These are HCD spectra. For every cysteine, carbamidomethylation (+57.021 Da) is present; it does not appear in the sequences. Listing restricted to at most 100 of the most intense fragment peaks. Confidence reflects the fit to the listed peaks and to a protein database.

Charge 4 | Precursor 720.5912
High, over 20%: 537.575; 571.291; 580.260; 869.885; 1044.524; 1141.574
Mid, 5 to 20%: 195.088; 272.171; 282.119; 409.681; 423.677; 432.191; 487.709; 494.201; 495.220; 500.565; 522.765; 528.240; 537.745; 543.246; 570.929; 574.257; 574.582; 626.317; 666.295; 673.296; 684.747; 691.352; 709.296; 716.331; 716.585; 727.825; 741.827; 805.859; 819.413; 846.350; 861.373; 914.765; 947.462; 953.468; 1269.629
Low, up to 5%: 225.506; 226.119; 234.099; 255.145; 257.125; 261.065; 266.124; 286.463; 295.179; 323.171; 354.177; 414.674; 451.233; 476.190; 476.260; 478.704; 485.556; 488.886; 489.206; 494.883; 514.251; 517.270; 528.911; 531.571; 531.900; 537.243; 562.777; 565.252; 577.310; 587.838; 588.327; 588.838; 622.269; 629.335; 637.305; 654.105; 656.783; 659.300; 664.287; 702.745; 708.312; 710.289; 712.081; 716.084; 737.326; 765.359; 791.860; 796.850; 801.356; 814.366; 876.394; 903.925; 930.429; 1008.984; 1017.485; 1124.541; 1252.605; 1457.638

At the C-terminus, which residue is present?
R, that is, arginine.

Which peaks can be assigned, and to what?
- y(2)+, 272.171
- y(4)+, 476.260
- y(5)+, 577.310
- y(6)+, 691.352
- y(7)+, 819.413
- y(8)+, 947.462
- y(9)+, 1044.524
- y(9)++, 522.765
- y(10)+, 1141.574
- y(10)++, 571.291
- y(11)+, 1269.629
- y(16)++, 903.925
- y(17)++, 953.468
- y(18)++, 1017.485
- y(25)+++, 914.765
- b(2)+, 195.088
- b(3)+, 282.119
- b(5)+, 494.201
- b(7)+, 709.296
- b(8)+, 846.350
- b(8)++, 423.677
- b(9)++, 487.709
- b(10)++, 537.243
- b(13)++, 673.296
- b(14)++, 741.827
- b(14)+++, 494.883
- b(15)++, 805.859
- b(15)+++, 537.575
- b(16)++, 869.885
- b(16)+++, 580.260
- y(2)-NH3+, 255.145
- y(8)-NH3+, 930.429
- y(9)-NH3++, 514.251
- y(10)-NH3+, 1124.541
- y(10)-NH3++, 562.777
- y(11)-NH3+, 1252.605
- y(11)-H2O++, 626.317
- y(18)-NH3++, 1008.984
- b(5)-H2O+, 476.190
- b(8)-H2O++, 414.674
- b(9)-H2O++, 478.704
- b(10)-H2O++, 528.240
- b(13)-H2O++, 664.287
- b(15)-H2O++, 796.850
- b(16)-NH3++, 861.373
- p-H2O++++, 716.084
- p-NH3++++, 716.331
- int(QP), 226.119
- int(QQ), 257.125
- int(HQ), 266.124
- int(QPP), 323.171
- int(QQP), 354.177
- int(QQPP), 451.233
- b(14)+++ M+1, 495.220
- b(10)++ M+1, 537.745
- p-NH3++++ M+1, 716.585

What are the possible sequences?
HGSPDQSHQVTGNHQQPPQQNTGFPR
Assignment confidence: secure
Lower-ranked matches: none

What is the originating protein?
Caprin-1 (CAPRIN1, Q14444), residues 574 to 599.

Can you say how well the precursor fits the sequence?
The mass error is +3.9 ppm, as the calculated m/z is 720.5884.